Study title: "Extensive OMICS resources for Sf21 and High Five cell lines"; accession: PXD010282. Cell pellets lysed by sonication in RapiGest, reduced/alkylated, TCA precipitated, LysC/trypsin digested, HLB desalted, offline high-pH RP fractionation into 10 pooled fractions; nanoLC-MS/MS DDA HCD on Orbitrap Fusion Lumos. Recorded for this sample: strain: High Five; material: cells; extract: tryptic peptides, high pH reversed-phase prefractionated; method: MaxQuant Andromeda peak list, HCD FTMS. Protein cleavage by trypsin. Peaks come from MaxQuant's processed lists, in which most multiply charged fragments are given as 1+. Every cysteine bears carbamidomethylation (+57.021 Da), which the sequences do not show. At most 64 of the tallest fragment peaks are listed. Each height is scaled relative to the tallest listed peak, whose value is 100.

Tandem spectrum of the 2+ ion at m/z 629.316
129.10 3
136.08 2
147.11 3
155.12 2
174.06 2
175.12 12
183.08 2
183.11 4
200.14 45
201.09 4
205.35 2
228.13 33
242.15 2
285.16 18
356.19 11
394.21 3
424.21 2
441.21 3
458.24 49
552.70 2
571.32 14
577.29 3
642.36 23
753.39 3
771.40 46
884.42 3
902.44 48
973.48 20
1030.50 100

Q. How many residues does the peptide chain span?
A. It has 12 residues.

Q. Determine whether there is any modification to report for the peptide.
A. Negative.

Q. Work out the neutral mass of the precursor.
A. Mass (neutral) 1256.617 Da, computed as (m/z − 1.00728) × 2.

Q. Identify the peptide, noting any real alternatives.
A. {"NLGAMEAIPADR": "very high"}

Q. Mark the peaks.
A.
175.12	y1
183.08	int EA-H2O
200.14	a2
201.09	int EA
228.13	b2
242.15	int LGA
285.16	b3
356.19	b4
441.21	y4-NH3
458.24	y4
571.32	y5
642.36	y6
753.39	y7-H2O
771.40	y7
884.42	y8-H2O
902.44	y8
973.48	y9
1030.50	y10

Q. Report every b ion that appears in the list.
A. b2, b3 and b4.

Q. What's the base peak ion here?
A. The peak at m/z 1030.50 belongs to y10, i.e. the last 10 residues (GAMEAIPADR), charge 1+.

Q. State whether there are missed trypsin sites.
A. It has none.